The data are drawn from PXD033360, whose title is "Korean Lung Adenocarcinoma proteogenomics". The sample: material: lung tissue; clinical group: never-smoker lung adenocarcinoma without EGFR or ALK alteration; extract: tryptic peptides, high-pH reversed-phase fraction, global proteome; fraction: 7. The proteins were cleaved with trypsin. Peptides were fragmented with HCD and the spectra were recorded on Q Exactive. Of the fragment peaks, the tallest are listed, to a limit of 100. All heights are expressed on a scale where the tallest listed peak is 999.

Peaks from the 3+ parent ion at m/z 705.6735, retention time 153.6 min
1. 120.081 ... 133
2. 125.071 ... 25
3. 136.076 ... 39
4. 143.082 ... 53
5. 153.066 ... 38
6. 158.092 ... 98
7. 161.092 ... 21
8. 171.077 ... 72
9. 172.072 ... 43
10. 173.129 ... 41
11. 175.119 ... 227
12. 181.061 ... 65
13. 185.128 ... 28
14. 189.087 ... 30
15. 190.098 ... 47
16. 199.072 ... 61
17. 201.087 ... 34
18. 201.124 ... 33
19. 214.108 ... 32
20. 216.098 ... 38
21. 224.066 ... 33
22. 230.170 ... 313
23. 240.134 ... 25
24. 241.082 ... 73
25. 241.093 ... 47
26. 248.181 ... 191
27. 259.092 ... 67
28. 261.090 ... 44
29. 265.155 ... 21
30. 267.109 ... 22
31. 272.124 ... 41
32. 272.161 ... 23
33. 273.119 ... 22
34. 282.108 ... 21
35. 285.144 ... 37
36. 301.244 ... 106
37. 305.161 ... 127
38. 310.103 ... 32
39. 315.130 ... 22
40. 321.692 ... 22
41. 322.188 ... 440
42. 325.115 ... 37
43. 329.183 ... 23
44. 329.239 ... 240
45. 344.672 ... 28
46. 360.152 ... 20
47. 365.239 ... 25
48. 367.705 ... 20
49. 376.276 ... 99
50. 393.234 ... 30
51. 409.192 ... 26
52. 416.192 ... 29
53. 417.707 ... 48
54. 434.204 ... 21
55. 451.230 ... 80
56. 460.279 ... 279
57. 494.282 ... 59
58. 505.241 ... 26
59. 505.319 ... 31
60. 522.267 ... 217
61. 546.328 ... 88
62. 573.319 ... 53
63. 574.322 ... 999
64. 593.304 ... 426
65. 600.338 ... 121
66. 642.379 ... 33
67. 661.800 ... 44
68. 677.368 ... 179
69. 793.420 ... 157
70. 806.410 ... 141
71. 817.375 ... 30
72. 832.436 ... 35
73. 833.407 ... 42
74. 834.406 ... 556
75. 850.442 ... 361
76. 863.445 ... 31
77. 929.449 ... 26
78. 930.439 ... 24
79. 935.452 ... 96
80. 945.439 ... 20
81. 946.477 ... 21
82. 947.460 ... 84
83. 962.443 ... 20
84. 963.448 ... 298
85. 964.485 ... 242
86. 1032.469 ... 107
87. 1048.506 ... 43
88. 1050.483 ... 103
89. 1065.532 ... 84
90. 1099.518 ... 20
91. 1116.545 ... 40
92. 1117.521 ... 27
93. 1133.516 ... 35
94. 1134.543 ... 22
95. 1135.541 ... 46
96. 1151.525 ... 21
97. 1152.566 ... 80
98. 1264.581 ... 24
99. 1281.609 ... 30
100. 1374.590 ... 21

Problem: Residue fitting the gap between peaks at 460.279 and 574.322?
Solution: That is a gap of 114.043, so it matches asparagine (N) (residue mass 114.043).

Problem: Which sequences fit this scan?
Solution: [TMT6plex]-VMNMEESTNGSLAAEFR
Certainty: confident

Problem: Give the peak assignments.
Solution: y1 (175.119), y2 (322.188), y3 (451.230), y4 (522.267), y5 (593.304), y7 (793.420), y8 (850.442), y9 (964.485), y10 (1065.532), y11 (1152.566), y12 (1281.609), b1 (329.239), b2 (460.279), b3 (574.322), b5 (834.406), b6 (963.448), b7 (1050.483), b8 (1151.525), y1-NH3 (158.092), y2-NH3 (305.161), y3-NH3 (434.204), y4-NH3 (505.241), y8-H2O (832.436), y9-H2O (946.477), y9-NH3 (947.460), y10-NH3 (1048.506), y11-NH3 (1135.541), y12-NH3 (1264.581), b5-NH3 (817.375), b6-H2O (945.439), b7-H2O (1032.469), b8-H2O (1133.516), a1 (301.244), a3 (546.328), a5 (806.410), a6 (935.452), internal-AA (143.082), internal-ST-CO (161.092), internal-ST-H2O (171.077), internal-NG (172.072), internal-SL-CO (173.129), internal-LA (185.128), internal-ST (189.087), internal-AE (201.087), internal-SL (201.124), internal-TN (216.098), internal-EE-H2O (241.082), internal-EE (259.092), internal-ME (261.090), internal-AAE (272.124), internal-SLA (272.161), internal-TNG (273.119), internal-GSLA (329.183), internal-STNG (360.152), imm. F (120.081), tag ion (230.170)

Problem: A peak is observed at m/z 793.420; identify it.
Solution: m/z 793.420: y7, the last 7 residues (SLAAEFR), charge 1+.

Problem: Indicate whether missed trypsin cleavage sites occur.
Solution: Missed sites: 0.

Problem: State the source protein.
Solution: Signal transducer and activator of transcription 1-alpha/beta (STAT1, P42224), residues 389 to 405.